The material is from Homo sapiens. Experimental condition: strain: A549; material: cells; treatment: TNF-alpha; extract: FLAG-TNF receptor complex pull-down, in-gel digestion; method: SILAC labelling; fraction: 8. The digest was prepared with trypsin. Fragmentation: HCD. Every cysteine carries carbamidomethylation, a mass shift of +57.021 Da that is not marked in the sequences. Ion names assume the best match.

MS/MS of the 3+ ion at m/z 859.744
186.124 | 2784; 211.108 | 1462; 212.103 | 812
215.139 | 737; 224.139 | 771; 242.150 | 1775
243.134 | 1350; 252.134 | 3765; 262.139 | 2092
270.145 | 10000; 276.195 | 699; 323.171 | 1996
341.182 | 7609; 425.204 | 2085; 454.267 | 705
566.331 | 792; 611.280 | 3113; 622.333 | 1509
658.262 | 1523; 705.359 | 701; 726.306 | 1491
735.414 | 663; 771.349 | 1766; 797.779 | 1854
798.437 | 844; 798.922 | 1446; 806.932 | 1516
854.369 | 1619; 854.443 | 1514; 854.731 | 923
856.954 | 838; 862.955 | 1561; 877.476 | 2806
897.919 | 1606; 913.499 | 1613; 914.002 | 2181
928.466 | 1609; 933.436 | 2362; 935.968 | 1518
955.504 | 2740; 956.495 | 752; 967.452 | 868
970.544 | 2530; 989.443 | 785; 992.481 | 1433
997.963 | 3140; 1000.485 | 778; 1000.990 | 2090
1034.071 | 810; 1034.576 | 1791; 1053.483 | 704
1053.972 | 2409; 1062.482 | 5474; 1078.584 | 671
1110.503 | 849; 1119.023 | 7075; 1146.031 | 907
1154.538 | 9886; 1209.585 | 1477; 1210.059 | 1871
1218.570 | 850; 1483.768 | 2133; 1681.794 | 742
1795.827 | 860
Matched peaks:
262.139,y2 +DK
425.204,y3 +Y
611.280,y4 +W
726.306,y5 +D
854.369,y6 +Q
967.452,y7 +I
1209.585,y9 +NK
897.919,y14(2+)
933.436,y15(2+) +A
997.963,y16(2+) +E
1062.482,y17(2+) +E
1119.023,y18(2+) +L
1154.538,y19(2+) +A
1218.570,y20(2+) +Q
270.145,b2 +(+42.01)-VQ
341.182,b3 +A
454.267,b4 +L
989.443,y16-NH3(2+)
1053.483,y17-H2O(2+)
1053.972,y17-NH3(2+)
1110.503,y18-NH3(2+)
1146.031,y19-NH3(2+)
1210.059,y20-NH3(2+)
252.134,b2-H2O
323.171,b3-H2O
242.150,a2
215.139,LE-CO internal
243.134,LE internal
Proposed peptide: (+42.01)-VQALEEANNDLENKIQDWYDK
Match probability: 99%
Other candidates: none found
Chemical formula: C112H169N29O41
Organism: Homo sapiens
Precursor neutral mass: 2576.210 Da